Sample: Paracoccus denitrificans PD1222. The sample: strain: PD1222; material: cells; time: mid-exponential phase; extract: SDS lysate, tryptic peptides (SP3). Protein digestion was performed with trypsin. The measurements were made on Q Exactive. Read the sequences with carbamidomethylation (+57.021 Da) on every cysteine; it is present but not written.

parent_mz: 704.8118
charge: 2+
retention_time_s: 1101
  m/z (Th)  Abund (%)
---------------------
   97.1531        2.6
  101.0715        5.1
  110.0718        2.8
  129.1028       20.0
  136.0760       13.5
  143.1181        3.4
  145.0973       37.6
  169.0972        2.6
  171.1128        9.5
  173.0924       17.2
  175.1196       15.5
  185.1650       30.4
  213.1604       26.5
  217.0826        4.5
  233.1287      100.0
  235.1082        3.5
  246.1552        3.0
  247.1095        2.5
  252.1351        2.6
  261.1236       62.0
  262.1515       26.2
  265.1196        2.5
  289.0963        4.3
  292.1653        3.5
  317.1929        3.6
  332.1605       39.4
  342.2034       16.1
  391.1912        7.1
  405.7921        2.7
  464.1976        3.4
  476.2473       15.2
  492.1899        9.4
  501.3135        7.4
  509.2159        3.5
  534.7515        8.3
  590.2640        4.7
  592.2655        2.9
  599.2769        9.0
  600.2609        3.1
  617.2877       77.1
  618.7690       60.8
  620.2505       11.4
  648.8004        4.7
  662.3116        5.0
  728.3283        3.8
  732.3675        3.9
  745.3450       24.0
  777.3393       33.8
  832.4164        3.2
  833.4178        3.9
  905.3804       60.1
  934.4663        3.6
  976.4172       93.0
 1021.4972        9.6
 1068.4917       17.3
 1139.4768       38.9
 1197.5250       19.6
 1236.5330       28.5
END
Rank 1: TAPYACQPEESR
Est. probability: 99%
Elemental formula: C58H89N17O22S | Monoisotopic mass: 1407.6089 Da | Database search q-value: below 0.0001 | Protein match: Deoxyguanosinetriphosphate triphosphohydrolase-like protein (Pden_0927, A1B0J4) | Observed mass: 1407.609 Da | Order not fixed by the main ion series: T1-A2, P8-E9
Fragment assignments: 233.1287 int(PY-CO), 976.4172 y8, 617.2877 y5, 261.1236 int(PY), 618.7690 y10++, 905.3804 y7, 332.1605 int(APY), 1139.4768 y9, 145.0973 a2, 1236.5330 y10, 262.1515 y2, 745.3450 y6, 173.0924 b2, 175.1196 y1, 136.0760 immonium Y, 620.2505 int(PYACQ), 492.1899 int(PYAC), 599.2769 y5-H2O, 391.1912 y3, 101.0715 immonium Q, 217.0826 int(ES), 289.0963 int(CQ), 728.3283 y6-NH3, 235.1082 int(YA), 600.2609 y5-NH3, 169.0972 int(AP), 252.1351 b3-H2O